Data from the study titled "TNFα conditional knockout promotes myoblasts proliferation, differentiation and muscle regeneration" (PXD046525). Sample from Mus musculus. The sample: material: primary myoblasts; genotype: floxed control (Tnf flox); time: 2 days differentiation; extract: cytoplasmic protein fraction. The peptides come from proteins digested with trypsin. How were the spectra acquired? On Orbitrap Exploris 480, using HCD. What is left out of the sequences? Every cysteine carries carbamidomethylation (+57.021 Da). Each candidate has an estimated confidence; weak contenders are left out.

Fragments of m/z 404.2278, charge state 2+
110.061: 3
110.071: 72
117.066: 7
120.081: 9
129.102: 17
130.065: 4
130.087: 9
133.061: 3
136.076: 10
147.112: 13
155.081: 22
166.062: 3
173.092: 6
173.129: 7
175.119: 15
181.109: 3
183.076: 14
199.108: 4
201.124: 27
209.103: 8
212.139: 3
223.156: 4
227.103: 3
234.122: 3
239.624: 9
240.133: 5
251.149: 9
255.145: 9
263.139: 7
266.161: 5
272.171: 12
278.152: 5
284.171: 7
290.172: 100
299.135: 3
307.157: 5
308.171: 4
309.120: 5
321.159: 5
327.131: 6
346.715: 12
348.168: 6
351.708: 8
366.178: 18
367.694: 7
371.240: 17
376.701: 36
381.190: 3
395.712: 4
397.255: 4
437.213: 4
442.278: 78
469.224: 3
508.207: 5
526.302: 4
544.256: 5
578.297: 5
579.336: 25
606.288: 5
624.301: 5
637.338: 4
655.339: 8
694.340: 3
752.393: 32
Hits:
* DLHAVPR | 0.99
Precursor error: +1.4 ppm
Explained intensity: 56%
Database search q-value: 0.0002
Protein: Dihydropyrimidinase-related protein 3 (Dpysl3, Q62188)
Protein's organism: Mus musculus
Measured neutral mass: 806.441 Da
Cleavage: one end was not made by the enzyme
Order not fixed by the main ion series: none
Annotation: 110.071 -> immonium H; 175.119 -> y1+; 181.109 -> int. HA-CO; 201.124 -> a2+; 209.103 -> int. HA; 223.156 -> int. LH-CO; 251.149 -> int. LH; 255.145 -> y2-NH3+; 272.171 -> y2+; 290.172 -> y5++; 308.171 -> int. HAV; 346.715 -> y6++; 348.168 -> b3-H2O+; 366.178 -> b3+; 371.240 -> y3+; 395.712 -> precursor-NH3++; 437.213 -> b4+; 442.278 -> y4+; 579.336 -> y5+